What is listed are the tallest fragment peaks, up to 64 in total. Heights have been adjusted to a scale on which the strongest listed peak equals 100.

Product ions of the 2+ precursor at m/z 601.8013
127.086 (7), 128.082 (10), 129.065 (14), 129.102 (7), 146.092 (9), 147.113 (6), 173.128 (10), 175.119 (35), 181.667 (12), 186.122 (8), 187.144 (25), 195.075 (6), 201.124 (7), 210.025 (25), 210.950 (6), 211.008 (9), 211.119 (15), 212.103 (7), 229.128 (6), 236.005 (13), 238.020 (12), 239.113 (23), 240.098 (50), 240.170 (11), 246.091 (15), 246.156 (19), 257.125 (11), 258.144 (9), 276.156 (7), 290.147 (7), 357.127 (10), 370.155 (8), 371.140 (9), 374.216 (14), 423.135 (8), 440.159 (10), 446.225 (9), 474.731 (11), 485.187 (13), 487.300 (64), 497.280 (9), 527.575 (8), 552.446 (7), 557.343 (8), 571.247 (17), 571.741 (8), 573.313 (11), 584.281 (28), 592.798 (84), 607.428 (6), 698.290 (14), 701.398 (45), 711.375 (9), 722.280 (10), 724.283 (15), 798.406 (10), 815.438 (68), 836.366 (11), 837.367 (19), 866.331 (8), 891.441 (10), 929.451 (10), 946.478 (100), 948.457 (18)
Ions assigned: y1+ +R at 175.119 | y2+ +A at 246.156 | y3+ +Q at 374.216 | y4+ +L at 487.300 | y6+ +VD at 701.398 | y7+ +N at 815.438 | y8+ +M at 946.478 | b2+ +QQ at 257.125 | y7-NH3+ at 798.406 | y8-NH3+ at 929.451 | b2-H2O+ at 239.113 | b2-NH3+ at 240.098 | b3-H2O+ at 370.155 | b3-NH3+ at 371.140 | b4-NH3+ at 485.187 | b6-H2O+ at 698.290 | a2+ at 229.128 | prec-H2O++ at 592.798 | internal MN at 246.091
Best candidate: QQMNVDLQAR
Certainty: 0.99
PTMs: none
Formula: C48H83N17O17S
Calculated monoisotopic mass: 1201.5874 Da
Error: +0.6 ppm
Bond coverage: 7 of 9
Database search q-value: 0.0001
Protein: Uncharacterized protein Rv2297 (Rv2297, P9WLD9)
Taxon: Mycobacterium tuberculosis
Order not fixed by the main ion series: V5-D6

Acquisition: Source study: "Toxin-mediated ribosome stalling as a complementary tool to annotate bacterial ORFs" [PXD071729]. The sample under study is from Mycobacterium tuberculosis H37Rv. The peptides result from digestion with trypsin. MS instrument: Orbitrap Eclipse.